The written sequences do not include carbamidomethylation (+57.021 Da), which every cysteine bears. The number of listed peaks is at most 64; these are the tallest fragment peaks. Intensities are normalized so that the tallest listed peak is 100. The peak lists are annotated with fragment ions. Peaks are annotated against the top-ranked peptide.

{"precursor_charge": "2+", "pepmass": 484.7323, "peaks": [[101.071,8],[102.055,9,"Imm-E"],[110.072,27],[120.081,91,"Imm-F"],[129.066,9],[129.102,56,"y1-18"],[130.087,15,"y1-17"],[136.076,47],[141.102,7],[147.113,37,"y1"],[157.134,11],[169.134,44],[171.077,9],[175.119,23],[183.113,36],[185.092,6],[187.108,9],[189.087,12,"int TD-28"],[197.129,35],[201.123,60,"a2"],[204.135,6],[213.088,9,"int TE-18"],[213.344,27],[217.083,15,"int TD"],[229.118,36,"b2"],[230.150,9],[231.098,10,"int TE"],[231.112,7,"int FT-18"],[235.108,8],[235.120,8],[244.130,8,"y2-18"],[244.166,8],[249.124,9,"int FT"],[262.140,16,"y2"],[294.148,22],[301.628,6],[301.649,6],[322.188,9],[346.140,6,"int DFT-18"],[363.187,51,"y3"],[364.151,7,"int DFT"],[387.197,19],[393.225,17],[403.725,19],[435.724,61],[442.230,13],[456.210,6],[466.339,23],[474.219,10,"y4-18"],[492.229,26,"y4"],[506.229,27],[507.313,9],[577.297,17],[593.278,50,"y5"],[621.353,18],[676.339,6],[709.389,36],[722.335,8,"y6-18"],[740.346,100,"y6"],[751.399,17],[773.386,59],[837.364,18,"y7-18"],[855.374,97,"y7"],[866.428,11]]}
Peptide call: LDFTETDK - very strong, 99%
Formula: C42H65N9O17
Explained intensity: 51%
Bond coverage: 7 of 7
Neutral mass: 967.450 Da
Peptide ends: one end was not made by the enzyme

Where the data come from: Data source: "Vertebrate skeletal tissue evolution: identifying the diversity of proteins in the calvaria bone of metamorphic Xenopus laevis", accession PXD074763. Species sampled: Xenopus laevis. The sample: material: calvaria bone (frontoparietal); time: stage NF60 (metamorphic tadpole). Protease for the digest: trypsin. Instrument: Q Exactive HF-X. Where isotope peaks gave a fragment's charge, it was converted to its singly charged m/z.